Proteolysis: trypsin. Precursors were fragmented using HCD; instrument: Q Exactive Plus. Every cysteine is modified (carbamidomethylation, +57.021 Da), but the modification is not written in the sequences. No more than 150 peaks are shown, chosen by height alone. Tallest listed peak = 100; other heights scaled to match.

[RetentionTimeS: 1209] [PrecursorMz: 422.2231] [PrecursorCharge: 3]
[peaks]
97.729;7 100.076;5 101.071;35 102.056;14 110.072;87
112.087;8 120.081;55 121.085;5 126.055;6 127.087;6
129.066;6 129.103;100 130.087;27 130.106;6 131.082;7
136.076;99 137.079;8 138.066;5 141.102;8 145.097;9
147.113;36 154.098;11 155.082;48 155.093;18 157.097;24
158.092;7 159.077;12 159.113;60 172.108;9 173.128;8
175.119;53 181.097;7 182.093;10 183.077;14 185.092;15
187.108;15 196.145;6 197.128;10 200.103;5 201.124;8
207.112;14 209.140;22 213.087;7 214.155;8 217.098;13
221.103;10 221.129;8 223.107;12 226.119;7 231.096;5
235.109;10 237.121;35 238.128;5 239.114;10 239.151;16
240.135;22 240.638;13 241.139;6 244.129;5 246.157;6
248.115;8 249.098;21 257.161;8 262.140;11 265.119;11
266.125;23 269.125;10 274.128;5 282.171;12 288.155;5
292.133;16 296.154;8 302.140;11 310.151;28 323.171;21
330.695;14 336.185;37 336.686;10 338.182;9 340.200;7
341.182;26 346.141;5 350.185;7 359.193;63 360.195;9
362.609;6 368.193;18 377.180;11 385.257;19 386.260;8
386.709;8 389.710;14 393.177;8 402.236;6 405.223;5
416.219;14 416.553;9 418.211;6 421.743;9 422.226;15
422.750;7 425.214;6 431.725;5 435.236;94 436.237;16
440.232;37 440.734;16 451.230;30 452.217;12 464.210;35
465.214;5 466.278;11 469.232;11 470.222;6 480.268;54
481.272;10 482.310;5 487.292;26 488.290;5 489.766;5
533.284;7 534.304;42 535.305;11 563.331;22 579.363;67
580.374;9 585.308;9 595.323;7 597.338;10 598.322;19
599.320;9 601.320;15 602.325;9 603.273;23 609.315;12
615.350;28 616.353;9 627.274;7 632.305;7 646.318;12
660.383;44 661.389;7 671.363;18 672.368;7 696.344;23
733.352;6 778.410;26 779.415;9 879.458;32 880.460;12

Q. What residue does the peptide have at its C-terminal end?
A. Lysine [K].

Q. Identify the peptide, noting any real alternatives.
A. QASVTYQKPDK, probability 99%

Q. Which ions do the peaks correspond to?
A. 147.113: y1 +K, 262.140: y2 +D, 359.193: y3 +P, 487.292: y4 +K, 615.350: y5 +Q, 778.410: y6 +Y, 389.710: y6^2, 879.458: y7 +T, 440.232: y7^2, 489.766: y8^2 +V, 533.284: y9^2 +S, 200.103: b2 +QA, 129.103: y1-H2O, 130.087: y1-NH3, 244.129: y2-H2O, 341.182: y3-H2O, 597.338: y5-H2O, 598.322: y5-NH3, 182.093: b2-H2O, 183.077: b2-NH3, 269.125: b3-H2O, 368.193: b4-H2O, 470.222: b5-NH3, 632.305: b6-H2O, 101.071: a1, 172.108: a2, 416.219: prec-H2O^3, 422.226: prec^3, 288.155: internal-SVT, 393.177: internal-TYQ, 136.076: Imm-Y, 130.106: y1-H2O M+1, 137.079: Imm-Y M+1, 360.195: y3 M+1, 416.553: prec-H2O^3 M+1, 440.734: y7^2 M+1, 599.320: y5-NH3 M+1, 616.353: y5 M+1, 779.415: y6 M+1, 880.460: y7 M+1